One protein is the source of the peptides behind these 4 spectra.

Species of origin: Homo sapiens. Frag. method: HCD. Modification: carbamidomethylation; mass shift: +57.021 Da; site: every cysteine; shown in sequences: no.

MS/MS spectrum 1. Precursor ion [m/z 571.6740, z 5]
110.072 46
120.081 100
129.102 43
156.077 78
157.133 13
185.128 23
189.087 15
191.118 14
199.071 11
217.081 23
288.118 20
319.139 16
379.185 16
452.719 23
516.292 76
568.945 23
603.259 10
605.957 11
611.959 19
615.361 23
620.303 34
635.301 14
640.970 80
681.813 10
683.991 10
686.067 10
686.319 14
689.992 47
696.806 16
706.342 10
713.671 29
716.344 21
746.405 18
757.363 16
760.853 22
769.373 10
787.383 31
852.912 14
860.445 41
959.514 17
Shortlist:
- IKEESEAFSEALKEETEFHSTLYH - 98%
What each peak is: 110.072 is immonium H; 120.081 is immonium F; 156.077 is y1; 157.133 is internal-AL-CO; 185.128 is internal-AL; 189.087 is internal-ST; 199.071 is internal-ES-H2O; 217.081 is internal-ES; 288.118 is internal-SEA; 319.139 is y2; 379.185 is y6++; 452.719 is y7++; 568.945 is y14+++; 611.959 is y15+++; 620.303 is y5; 640.970 is y16+++; 689.992 is y17+++; 696.806 is y11++; 713.671 is y18+++; 716.344 is b6; 757.363 is y6; 760.853 is y12++; 769.373 is b7-H2O; 787.383 is b7; 852.912 is y14++

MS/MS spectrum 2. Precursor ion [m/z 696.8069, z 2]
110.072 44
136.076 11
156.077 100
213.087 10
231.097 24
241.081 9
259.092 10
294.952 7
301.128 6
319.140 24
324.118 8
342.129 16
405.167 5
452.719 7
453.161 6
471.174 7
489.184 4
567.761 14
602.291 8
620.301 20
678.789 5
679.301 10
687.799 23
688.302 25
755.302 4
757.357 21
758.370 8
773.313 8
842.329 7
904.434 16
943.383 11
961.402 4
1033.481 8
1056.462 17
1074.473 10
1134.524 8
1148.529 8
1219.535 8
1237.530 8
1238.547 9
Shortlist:
- EETEFHSTLYH - 99%
What each peak is: 110.072 is immonium H; 136.076 is immonium Y; 156.077 is y1; 231.097 is a2; 241.081 is b2-H2O; 259.092 is b2; 301.128 is y2-H2O; 319.140 is y2; 342.129 is b3-H2O; 452.719 is y7++; 471.174 is b4-H2O; 489.184 is b4; 567.761 is y9++; 602.291 is y5-H2O; 620.301 is y5; 687.799 is prec-H2O++; 688.302 is prec-NH3++; 755.302 is b6-H2O; 757.357 is y6; 773.313 is b6; 842.329 is b7-H2O; 904.434 is y7; 943.383 is b8-H2O; 961.402 is b8; 1033.481 is y8; 1056.462 is b9-H2O; 1074.473 is b9; 1134.524 is y9; 1219.535 is b10-H2O; 1237.530 is b10

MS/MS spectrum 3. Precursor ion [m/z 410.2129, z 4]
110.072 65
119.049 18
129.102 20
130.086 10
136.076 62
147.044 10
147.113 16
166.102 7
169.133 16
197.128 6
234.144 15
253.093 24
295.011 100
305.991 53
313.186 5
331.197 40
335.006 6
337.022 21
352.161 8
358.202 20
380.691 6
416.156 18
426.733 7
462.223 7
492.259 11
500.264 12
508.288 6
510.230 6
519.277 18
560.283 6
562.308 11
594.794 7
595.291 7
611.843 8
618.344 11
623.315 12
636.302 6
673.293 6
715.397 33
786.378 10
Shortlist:
- YDHVSALHPVSTPSK - 99%
What each peak is: 110.072 is immonium H; 129.102 is y1-H2O; 130.086 is y1-NH3; 136.076 is immonium Y; 147.113 is y1; 166.102 is y3++; 169.133 is internal-PV-CO; 197.128 is internal-PV; 234.144 is y2; 253.093 is internal-DH; 313.186 is y3-H2O; 331.197 is y3; 352.161 is internal-DHV; 358.202 is y7++; 416.156 is b3; 426.733 is y8++; 462.223 is b8++; 492.259 is y14+++; 519.277 is y5; 560.283 is b10++; 562.308 is y11++; 594.794 is b11-H2O++; 595.291 is b11-H2O++ isotope; 611.843 is y12++; 618.344 is y6; 673.293 is b6; 715.397 is y7; 786.378 is b7

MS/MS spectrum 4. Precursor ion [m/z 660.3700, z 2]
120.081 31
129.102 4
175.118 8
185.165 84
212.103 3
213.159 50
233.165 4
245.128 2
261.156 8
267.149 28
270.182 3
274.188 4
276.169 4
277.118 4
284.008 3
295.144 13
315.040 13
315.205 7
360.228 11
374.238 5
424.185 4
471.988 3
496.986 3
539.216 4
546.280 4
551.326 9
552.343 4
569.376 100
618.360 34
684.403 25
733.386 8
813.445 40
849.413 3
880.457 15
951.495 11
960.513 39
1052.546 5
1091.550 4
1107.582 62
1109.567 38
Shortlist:
- VIFFEDPVVVR - 99%
What each peak is: 120.081 is immonium F; 175.118 is y1; 185.165 is a2; 213.159 is b2; 267.149 is internal-FF-CO; 274.188 is y2; 277.118 is internal-FE; 295.144 is internal-FF; 360.228 is b3; 424.185 is internal-FFE; 539.216 is internal-FFED; 569.376 is y5; 684.403 is y6; 813.445 is y7; 960.513 is y8; 1107.582 is y9

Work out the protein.
Dynein axonemal intermediate chain 7 (DNAI7, Q6TDU7).

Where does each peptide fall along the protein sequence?
YDHVSALHPVSTPSK (257-271), VIFFEDPVVVR (445-455), IKEESEAFSEALKEETEFHSTLYH (655-678), EETEFHSTLYH (668-678).

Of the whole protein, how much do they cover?
They cover 7% of the protein, 50 of its 716 residues.